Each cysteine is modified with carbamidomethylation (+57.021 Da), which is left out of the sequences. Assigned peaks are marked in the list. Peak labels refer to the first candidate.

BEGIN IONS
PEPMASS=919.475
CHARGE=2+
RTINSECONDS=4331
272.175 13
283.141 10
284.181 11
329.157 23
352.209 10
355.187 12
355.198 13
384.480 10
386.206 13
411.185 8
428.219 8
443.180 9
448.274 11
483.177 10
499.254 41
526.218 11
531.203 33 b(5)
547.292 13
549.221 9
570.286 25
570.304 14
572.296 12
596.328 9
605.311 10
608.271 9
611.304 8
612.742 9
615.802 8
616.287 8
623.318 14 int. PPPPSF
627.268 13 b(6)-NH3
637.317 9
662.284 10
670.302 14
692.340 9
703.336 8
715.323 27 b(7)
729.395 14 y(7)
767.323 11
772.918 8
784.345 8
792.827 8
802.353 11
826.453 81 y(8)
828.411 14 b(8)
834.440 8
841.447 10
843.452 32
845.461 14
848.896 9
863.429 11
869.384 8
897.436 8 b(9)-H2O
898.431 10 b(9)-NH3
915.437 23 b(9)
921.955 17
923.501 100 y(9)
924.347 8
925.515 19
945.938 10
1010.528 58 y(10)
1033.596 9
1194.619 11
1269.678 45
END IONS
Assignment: TANDEIALSPPPPSFPGK
Chance of being right: 90%
Lower-ranked matches: none in contention
Elemental formula: C83H128N20O27 | Theoretical neutral mass: 1836.9258 Da | Matched intensity: 38% | Protein: WHI2-like protein P4H10.16c (SPBP4H10.16c, Q9P7D3) | Position in protein: 102-119 | Taxon: Schizosaccharomyces pombe | Precursor neutral mass: 1836.935 Da

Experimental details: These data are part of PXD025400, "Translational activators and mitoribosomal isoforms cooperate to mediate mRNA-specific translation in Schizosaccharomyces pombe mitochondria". The sample was taken from Schizosaccharomyces pombe 927. The protease used was trypsin. Tandem mass spectra were obtained on timsTOF Pro.